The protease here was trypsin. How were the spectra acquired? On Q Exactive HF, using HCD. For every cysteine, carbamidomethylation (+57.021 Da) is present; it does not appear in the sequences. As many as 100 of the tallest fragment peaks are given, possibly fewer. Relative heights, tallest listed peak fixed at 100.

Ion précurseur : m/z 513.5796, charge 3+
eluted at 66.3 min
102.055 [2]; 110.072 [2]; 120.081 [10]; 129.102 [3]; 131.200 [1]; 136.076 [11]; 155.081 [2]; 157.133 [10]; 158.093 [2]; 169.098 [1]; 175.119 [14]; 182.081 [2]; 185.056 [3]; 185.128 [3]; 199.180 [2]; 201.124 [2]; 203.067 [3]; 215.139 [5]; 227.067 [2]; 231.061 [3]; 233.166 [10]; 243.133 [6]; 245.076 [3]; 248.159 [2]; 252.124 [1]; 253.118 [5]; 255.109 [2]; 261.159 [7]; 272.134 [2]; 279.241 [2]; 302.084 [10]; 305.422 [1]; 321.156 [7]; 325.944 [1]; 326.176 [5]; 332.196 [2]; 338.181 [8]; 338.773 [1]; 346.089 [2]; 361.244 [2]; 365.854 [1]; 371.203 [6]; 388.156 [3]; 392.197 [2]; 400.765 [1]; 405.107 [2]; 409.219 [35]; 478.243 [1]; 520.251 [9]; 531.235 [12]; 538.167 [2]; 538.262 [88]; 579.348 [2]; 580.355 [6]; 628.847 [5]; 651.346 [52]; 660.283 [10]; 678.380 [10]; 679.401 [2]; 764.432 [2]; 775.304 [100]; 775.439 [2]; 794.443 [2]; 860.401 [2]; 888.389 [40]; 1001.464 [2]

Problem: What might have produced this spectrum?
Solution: DRVCEDIIEAYR 99%

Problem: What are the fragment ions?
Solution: imm(E) = 102.06, imm(Y) = 136.08, y1-NH3 = 158.09, y1 = 175.12, internal-IE-CO = 215.14, internal-ED-H2O = 227.07, internal-IE = 243.13, internal-ED = 245.08, b2-NH3 = 255.11, b2 = 272.13, y2-NH3 = 321.16, y5++ = 326.18, y2 = 338.18, b3 = 371.20, b6++ = 388.16, y3-NH3 = 392.20, internal-CED = 405.11, y3 = 409.22, y4-H2O = 520.25, b4 = 531.24, y4 = 538.26, y5 = 651.35, b5 = 660.28, y6 = 764.43, b6 = 775.30, b7 = 888.39, b8 = 1001.46

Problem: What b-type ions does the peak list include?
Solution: b2, b3, b4, b5, b6, b7 and b8.

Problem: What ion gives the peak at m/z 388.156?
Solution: Identity of m/z 388.156: b6++ - the first 6 residues (DRVCED), charge 2+.

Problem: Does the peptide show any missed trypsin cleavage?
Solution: 1 missed: after R2.

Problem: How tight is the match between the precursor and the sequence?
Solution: Computed m/z 513.5804, giving -1.6 ppm error.